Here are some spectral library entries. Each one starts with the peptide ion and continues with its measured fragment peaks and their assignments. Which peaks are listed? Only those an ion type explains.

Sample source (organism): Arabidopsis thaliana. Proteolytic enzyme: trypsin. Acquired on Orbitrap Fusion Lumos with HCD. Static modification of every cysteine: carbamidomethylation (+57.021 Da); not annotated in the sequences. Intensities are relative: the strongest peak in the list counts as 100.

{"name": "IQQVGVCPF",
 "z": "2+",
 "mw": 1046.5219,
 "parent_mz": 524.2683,
 "peaks": [[120.081, 44, "imm F"], [133.043, 18, "imm C(cam)"], [242.149, 15, "b2"], [263.139, 100, "y2"], [370.209, 9, "b3"], [405.155, 7, "y3-H2O"], [423.168, 23, "y3"], [526.297, 9, "b5"]]}
Conf.: near certain, 98%